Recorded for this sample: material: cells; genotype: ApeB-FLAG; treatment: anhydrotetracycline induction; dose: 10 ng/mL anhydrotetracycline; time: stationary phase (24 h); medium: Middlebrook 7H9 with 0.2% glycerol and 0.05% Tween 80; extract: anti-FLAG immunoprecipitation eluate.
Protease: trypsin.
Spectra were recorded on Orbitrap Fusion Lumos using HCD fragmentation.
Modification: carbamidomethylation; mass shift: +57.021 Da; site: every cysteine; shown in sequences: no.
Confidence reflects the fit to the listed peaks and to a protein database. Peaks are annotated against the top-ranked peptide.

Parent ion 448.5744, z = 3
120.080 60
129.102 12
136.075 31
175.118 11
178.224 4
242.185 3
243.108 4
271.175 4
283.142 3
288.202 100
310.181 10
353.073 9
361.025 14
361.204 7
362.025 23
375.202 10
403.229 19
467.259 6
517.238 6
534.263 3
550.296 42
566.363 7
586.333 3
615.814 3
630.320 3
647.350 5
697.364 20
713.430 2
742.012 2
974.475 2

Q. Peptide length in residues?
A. Its length is 10 residues.

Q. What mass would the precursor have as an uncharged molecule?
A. First m/z − 1.00728, then × 3: 1342.701 Da.

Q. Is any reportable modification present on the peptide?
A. Nope.

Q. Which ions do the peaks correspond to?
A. y1 = 175.12, y2 = 288.20, y3 = 403.23, y4 = 550.30, y5 = 697.36, y7 = 974.48, y9 2+ = 615.81, b2 = 242.19, b5 = 647.35, y2-NH3 = 271.18, b4-NH3 = 467.26, b5-NH3 = 630.32, internal-QN = 243.11, internal-KQNY = 534.26, immonium F = 120.08, immonium Y = 136.08

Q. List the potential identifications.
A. LKQNYFFDLR, 99%